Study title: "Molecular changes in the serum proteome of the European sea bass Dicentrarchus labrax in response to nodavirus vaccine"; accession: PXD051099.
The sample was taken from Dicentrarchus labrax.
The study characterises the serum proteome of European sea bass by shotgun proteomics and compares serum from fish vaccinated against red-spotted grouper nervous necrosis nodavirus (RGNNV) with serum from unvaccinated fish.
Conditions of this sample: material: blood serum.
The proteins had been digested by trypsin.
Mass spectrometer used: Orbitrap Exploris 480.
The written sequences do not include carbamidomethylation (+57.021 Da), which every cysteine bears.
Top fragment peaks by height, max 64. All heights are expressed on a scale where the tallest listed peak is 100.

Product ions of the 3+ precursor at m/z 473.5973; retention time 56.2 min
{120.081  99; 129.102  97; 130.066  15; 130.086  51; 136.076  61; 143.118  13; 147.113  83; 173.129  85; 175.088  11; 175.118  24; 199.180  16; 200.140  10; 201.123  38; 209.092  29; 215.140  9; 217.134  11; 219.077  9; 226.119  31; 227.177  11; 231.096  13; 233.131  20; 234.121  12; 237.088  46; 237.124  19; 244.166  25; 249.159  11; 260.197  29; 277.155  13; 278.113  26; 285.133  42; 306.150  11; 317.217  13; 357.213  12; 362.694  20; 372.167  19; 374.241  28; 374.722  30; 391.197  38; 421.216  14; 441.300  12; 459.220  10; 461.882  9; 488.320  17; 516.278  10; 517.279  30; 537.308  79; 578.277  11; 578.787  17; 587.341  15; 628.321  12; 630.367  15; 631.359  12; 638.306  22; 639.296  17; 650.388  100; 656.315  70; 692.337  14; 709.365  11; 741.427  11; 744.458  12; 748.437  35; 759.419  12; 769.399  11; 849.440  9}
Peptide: FHSINGIIYNLK
Certainty: 0.99
Modified residues: none; Chemical formula: C67H103N17O17; Mass error: -1.2 ppm; Intensity explained: 62%; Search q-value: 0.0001; From protein: ferroxidase (f5, A0A8C4P120); Location: 1574-1585; Organism: Dicentrarchus labrax; Neutral mass: 1417.770 Da; Stretches of unproven order: F1-H2, I4-G6
Peak labels: 650.388 y5+; 120.081 F immonium; 129.102 y1-H2O+; 173.129 int SI-CO; 147.113 y1+; 537.308 y4+; 656.315 b6+; 136.076 Y immonium; 130.086 y1-NH3+; 285.133 b2+; 201.123 int SI; 391.197 int IYN; 260.197 y2+; 374.241 y3+; 278.113 int YN; 638.306 b6-H2O+; 372.167 b3+; 199.180 int II-CO; 277.155 int IY; 628.321 a6+; 357.213 y3-NH3+; 234.121 b4-H2O++; 249.159 int IY-CO; 227.177 int II; 769.399 b7+